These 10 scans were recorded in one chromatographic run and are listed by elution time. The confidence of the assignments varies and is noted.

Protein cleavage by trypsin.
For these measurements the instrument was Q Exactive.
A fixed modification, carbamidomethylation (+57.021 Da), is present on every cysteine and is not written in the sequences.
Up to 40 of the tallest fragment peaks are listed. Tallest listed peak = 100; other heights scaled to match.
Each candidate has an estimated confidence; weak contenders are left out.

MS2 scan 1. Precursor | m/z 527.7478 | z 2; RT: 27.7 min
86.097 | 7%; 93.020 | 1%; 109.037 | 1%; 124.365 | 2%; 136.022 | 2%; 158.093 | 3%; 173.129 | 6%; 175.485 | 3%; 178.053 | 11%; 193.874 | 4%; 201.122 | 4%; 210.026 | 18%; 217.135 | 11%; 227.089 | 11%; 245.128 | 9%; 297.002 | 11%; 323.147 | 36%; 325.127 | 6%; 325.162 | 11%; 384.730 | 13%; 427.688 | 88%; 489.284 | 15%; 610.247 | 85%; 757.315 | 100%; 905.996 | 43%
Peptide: ISPFTDCSK
How sure: fairly high, 85%
Could also be: something unlisted - very low, 15%
Matched peaks:
- imm. L/I, 86.097
- a2, 173.129
- b2, 201.122
- int(PF-CO), 217.135
- int(PF), 245.128
- y7²⁺, 427.688
- y5, 610.247
- y6, 757.315

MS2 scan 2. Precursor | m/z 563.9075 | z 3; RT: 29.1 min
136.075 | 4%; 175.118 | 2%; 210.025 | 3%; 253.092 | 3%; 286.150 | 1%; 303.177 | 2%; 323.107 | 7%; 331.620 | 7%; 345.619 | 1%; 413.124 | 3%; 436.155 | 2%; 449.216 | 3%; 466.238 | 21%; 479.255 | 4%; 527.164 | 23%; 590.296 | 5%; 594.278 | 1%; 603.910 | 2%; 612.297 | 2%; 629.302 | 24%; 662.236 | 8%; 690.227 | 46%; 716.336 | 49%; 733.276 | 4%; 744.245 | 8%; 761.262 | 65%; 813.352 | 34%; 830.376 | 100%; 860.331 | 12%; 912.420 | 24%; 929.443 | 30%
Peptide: DHCNYAVNSYYQR
How sure: high, 99%
Matched peaks:
- imm. Y, 136.075
- y1, 175.118
- b2, 253.092
- y2-NH3, 286.150
- y2, 303.177
- b5²⁺, 345.619
- b3, 413.124
- y3-NH3, 449.216
- y3, 466.238
- b4, 527.164
- y4, 629.302
- a5, 662.236
- b5, 690.227
- y5, 716.336
- b6-NH3, 744.245
- b6, 761.262
- y6-NH3, 813.352
- y6, 830.376
- b7, 860.331
- y7-NH3, 912.420
- y7, 929.443

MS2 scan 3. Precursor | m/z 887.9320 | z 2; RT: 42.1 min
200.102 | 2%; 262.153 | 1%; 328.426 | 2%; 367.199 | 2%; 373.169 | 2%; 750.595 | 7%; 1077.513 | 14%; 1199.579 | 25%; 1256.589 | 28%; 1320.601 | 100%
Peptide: AQVGVGPM(ox)SWDANLASR
How sure: low, 60%
Could also be: something unlisted - low, 40%
Matched peaks:
- b2, 200.102
- y2, 262.153
- y11-CH4SO, 1199.579
- y12, 1320.601

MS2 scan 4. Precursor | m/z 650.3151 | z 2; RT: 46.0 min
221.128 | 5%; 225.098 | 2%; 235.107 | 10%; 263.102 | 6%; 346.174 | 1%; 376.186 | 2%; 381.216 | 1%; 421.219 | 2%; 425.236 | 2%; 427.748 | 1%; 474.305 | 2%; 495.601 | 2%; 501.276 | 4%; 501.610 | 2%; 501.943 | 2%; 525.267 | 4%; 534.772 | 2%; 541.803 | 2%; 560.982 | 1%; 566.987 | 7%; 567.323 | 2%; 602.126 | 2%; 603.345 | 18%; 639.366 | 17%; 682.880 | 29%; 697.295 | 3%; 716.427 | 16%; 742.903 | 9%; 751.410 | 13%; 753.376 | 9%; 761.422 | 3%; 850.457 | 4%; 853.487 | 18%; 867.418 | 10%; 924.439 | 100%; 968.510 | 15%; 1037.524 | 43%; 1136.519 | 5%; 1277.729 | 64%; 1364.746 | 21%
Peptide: DFLGNIDNTYK
How sure: high, 99%
Matched peaks:
- a2, 235.107
- b2, 263.102
- b3, 376.186
- y4, 525.267
- y6, 753.376
- y7, 867.418
- y8, 924.439
- y9, 1037.524
Likely co-fragmented peptide: TFPVHSPVIDHIEVVTR [z=3] - b3 346.174, y4 474.305, y5 603.345, y6 716.427, y7 853.487, y8 968.510, y12 1364.746

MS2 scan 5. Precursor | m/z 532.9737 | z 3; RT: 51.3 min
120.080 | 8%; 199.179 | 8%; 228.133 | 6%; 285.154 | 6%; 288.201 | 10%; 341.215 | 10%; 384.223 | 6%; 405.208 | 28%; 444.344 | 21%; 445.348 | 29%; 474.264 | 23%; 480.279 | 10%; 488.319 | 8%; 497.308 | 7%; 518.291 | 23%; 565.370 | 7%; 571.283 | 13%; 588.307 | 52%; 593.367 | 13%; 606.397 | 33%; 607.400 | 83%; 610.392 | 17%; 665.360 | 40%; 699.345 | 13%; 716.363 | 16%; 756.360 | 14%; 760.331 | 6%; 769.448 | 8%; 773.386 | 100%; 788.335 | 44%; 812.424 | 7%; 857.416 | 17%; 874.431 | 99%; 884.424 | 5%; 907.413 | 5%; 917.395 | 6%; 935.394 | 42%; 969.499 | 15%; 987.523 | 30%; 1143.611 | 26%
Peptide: LINIGVLTGQNGEIR
How sure: high, 99%
Matched peaks:
- a2, 199.179
- int(IN), 228.133
- int(NIG), 285.154
- y2, 288.201
- b3, 341.215
- int(NIGV), 384.223
- y4, 474.264
- y5-NH3, 571.283
- y5, 588.307
- b6-NH3, 593.367
- b6, 610.392
- y6-NH3, 699.345
- y6, 716.363
- y7-NH3, 756.360
- y7, 773.386
- y8-NH3, 857.416
- y8, 874.431
- y9-H2O, 969.499
- y9, 987.523
- y11, 1143.611
Likely co-fragmented peptide: FDHSGPFFFISGNK [z=3] - y4 405.208, y5 518.291, y6 665.360, b7 788.335, y7 812.424, b8 935.394

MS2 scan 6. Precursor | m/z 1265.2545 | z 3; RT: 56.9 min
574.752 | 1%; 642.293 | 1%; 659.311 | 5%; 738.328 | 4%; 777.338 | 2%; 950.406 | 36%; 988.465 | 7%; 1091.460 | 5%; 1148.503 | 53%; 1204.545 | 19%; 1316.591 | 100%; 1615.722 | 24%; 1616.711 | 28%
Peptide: DKEECTQSLIGLATCLPYVGGNAPAPTPDCCTGLK
How sure: low, 60%
Could also be: something unlisted - low, 40%
Matched peaks:
- y10²⁺, 574.752
- y6, 738.328
- y8, 950.406
- b9, 1091.460
- y10, 1148.503
- b10, 1204.545
- y12, 1316.591
- y16, 1615.722
- y16+i, 1616.711

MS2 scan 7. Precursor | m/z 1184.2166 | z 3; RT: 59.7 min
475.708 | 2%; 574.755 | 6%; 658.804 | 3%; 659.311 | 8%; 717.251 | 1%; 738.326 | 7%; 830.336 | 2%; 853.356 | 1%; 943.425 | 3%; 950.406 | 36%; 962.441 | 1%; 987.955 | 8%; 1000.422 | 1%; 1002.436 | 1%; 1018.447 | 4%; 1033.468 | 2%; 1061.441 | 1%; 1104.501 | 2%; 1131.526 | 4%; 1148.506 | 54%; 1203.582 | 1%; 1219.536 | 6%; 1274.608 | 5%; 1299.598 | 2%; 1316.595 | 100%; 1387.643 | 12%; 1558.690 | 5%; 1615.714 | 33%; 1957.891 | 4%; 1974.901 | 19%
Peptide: EECTQSLIGLATCLPYVGGNAPAPTPDCCTGLK
How sure: fairly high, 90%
Matched peaks:
- y8²⁺, 475.708
- y10²⁺, 574.755
- y12²⁺, 658.804
- b6-H2O, 717.251
- y6, 738.326
- b7-H2O, 830.336
- y7, 853.356
- b8-H2O, 943.425
- y8, 950.406
- y19²⁺, 987.955
- b9, 1018.447
- b10, 1131.526
- y10, 1148.506
- y11, 1219.536
- y12, 1316.595
- y13, 1387.643
- y15, 1558.690
- y16, 1615.714
- y19-NH3, 1957.891
- y19, 1974.901

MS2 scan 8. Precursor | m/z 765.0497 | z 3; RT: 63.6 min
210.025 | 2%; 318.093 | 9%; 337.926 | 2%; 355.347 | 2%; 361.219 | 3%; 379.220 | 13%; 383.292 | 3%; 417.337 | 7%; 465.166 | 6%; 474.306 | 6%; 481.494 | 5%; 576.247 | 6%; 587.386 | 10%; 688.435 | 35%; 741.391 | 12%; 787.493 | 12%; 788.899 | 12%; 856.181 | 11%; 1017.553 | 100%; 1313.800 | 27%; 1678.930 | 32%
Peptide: SDDFVSLCGPVVDDVTLLSVR
How sure: fairly high, 90%
Matched peaks:
- b3, 318.093
- y3, 361.219
- b4, 465.166
- y4, 474.306
- y5, 587.386
- y6, 688.435
- y7, 787.493
- y9, 1017.553

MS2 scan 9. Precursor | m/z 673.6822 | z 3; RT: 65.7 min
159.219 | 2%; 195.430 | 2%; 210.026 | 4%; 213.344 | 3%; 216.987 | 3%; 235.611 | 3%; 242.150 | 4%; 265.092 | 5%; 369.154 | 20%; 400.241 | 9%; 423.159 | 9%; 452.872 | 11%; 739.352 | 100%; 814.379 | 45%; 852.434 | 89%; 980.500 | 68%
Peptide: LPEPDFNLIQLNTMFAR
How sure: low, 60%
Could also be: something unlisted - low, 40%
Matched peaks:
- int(IQ), 242.150
- y6, 739.352
- y7, 852.434
- y8, 980.500

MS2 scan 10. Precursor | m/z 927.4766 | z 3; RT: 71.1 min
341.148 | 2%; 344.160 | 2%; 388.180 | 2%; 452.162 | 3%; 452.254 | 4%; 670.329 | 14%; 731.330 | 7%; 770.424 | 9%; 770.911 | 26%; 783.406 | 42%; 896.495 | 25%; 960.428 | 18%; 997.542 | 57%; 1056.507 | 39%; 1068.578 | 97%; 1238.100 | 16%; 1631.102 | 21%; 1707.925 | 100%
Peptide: TASQSAANTQIPAPSSSLATLISMFSAK
How sure: fairly high, 90%
Matched peaks:
- int(NTQ), 344.160
- b4, 388.180
- y4, 452.254
- y6, 670.329
- b8, 731.330
- y7, 783.406
- y8, 896.495
- b10, 960.428
- y9, 997.542
- b11-NH3, 1056.507
- y10, 1068.578
- y17, 1707.925